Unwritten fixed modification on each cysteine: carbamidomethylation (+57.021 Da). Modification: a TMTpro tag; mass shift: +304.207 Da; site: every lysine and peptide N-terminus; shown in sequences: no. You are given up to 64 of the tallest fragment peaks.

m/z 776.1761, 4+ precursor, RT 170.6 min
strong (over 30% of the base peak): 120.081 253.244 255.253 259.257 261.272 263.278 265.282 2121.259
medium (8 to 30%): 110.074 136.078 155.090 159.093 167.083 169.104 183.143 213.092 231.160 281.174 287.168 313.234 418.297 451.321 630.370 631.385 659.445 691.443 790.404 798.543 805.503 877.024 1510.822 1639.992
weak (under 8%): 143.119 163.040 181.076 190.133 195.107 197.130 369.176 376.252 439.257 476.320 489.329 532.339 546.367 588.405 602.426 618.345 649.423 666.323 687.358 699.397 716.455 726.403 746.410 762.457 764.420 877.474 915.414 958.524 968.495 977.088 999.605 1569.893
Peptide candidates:
#1 ALGLPSSGEGLAFFTFPNIDNPTK [90%]
Modifications: only the fixed ones
Calculated monoisotopic mass: 3100.6730 Da
Error: +0.7 ppm
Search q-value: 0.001
Precursor neutral mass: 3100.675 Da
What each peak is: 120.08 (imm. F), 376.25 (b1+), 451.32 (y1+), 489.33 (b2+), 546.37 (b3+), 649.42 (y3+), 659.45 (b4+)

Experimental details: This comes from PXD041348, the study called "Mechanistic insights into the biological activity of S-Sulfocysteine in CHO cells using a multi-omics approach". Taxon: Cricetulus griseus. Sample conditions: run type: fraction series; strain: CHO-K1 GS; material: cells; extract: tryptic peptides, high pH reversed-phase fraction; fraction: fraction 4. Proteins were subjected to digestion with trypsin. The mass spectrometer was timsTOF Pro.